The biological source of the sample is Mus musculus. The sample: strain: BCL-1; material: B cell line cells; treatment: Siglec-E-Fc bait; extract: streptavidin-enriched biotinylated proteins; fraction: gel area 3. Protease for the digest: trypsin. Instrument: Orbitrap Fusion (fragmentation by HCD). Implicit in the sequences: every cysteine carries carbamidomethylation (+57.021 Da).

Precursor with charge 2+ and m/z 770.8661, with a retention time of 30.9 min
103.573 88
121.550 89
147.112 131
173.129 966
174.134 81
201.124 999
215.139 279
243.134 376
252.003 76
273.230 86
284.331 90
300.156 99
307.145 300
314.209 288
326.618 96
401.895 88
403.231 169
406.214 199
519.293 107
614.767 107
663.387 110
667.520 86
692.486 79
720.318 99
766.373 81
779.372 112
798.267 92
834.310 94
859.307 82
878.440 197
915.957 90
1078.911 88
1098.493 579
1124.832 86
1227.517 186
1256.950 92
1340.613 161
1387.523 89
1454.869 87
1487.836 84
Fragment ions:
147.11  y1
307.15  y2
406.21  y3
519.29  y4
1098.49  y9
1227.52  y10
1340.61  y11
201.12  b2
314.21  b3
173.13  a2
215.14  LE-28 internal
243.13  LE internal
300.16  LEG internal
174.13  a2 isotope
Suggested sequence: SILEGS(+27.99)DEYLVCK
Estimated probability: 0.85
Mods: formylation on S6 | Elemental formula: C66H105N15O25S | Theoretical neutral mass: 1539.7127 Da | Intensity explained: 65% | Bond coverage: 7 of 12 | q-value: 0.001 | Precursor neutral mass: 1539.718 Da | Order not fixed by the main ion series: S1-I2, G5-Y9